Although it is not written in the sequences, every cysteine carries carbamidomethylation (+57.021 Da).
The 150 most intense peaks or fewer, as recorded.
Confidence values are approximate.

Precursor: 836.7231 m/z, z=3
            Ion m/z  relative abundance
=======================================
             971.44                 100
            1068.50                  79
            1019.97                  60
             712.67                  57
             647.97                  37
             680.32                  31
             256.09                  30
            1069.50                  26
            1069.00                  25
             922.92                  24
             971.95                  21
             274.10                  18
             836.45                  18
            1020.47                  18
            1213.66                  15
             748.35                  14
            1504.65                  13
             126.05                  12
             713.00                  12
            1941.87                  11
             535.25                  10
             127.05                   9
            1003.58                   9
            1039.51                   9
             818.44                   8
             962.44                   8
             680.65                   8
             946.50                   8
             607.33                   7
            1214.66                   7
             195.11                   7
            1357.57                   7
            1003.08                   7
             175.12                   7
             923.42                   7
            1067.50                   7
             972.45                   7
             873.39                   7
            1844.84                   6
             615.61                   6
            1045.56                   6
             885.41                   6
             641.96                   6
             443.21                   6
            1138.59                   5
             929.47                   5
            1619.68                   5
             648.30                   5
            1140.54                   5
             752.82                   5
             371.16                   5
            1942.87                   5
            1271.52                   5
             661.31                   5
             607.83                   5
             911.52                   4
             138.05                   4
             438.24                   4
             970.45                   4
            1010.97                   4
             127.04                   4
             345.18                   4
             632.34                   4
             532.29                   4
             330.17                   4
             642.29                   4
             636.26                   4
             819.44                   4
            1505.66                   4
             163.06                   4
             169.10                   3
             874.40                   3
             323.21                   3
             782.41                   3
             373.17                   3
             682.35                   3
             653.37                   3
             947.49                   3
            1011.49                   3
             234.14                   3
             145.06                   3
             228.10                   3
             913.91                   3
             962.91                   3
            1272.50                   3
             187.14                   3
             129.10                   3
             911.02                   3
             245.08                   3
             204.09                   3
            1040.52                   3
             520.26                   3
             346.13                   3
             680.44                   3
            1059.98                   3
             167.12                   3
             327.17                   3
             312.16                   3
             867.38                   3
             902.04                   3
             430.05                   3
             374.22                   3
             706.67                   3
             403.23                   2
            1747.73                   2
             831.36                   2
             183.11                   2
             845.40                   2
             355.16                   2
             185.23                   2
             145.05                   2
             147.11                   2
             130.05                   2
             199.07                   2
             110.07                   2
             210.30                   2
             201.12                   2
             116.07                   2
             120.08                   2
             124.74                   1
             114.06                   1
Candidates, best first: {"GSEVPPPPKDFGCAPSHSEEVER": "99%"}
Modifications: only the fixed ones
Chemical formula: C107H162N30O38S
Monoisotopic mass: 2507.1387 Da
Bond coverage: 16 of 22
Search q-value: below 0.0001
Peak assignments: {"110.07": "H immonium", "120.08": "F immonium", "127.05": "b2-H2O", "145.06": "b2", "167.12": "int. PP-CO", "169.10": "int. AP", "175.12": "y1", "195.11": "int. PP", "256.09": "b3-H2O", "274.10": "b3", "323.21": "int. PPK", "345.18": "a4", "346.13": "int. SEE", "355.16": "b4-H2O", "373.17": "b4", "403.23": "y3", "438.24": "int. PPKD", "443.21": "y7++", "535.25": "y9++", "632.34": "int. PPPPKD", "661.31": "y5", "748.35": "y6", "752.82": "y13++", "885.41": "y7", "913.91": "y16-H2O++", "922.92": "y16++", "923.42": "y16++ isotope", "962.44": "y17-H2O++", "971.44": "y17++", "971.95": "y17++ isotope", "972.45": "y17++ 2nd isotope", "1010.97": "y18-H2O++", "1019.97": "y18++", "1020.47": "y18++ isotope", "1059.98": "y19-NH3++", "1068.50": "y19++", "1069.00": "y19++ isotope", "1069.50": "y19++ 2nd isotope", "1140.54": "y10", "1357.57": "y12", "1504.65": "y13", "1505.66": "y13 isotope", "1619.68": "y14", "1844.84": "y16", "1941.87": "y17", "1942.87": "y17 isotope"}

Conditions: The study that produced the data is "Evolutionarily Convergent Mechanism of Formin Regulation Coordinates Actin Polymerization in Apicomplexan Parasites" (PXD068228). Species: Toxoplasma gondii ME49. Experimental condition: strain: ME49; extract: in-gel tryptic digest. The digest was prepared with trypsin. The experiment used Orbitrap Eclipse as its mass spectrometer.